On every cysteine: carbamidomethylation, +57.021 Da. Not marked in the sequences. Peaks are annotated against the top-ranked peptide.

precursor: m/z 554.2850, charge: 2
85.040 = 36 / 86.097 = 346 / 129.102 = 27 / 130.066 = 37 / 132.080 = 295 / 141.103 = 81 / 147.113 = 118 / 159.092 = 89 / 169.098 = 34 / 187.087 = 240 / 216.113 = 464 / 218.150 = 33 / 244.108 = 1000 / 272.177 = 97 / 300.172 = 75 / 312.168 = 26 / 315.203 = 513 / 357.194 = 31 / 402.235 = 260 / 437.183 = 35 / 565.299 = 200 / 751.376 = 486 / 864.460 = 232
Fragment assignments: 244.108 -> b2 | 315.203 -> y3 | 751.376 -> y6 | 216.113 -> a2 | 86.097 -> immonium L/I | 402.235 -> y4 | 864.460 -> y7 | 565.299 -> y5 | 147.113 -> y1 | 272.177 -> internal-WI-28 | 159.092 -> immonium W | 141.103 -> internal-PA-28 | 300.172 -> internal-WI | 437.183 -> internal-WYS | 169.098 -> internal-PA | 218.150 -> y2 | 357.194 -> b3 | 129.102 -> y1-18
Call: GWIWYSPAK - 99%
Modified residues: none
Chemical formula: C56H74N12O12
Calculated mass: 1106.5549 Da
Backbone bonds with an ion: 7 of 8
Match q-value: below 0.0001

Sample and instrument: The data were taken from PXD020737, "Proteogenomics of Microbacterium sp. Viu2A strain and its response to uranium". Organism: Microbacterium sp. Sample details: strain: Viu2A. Proteolysis was carried out with trypsin. Spectra were acquired on Q Exactive HF.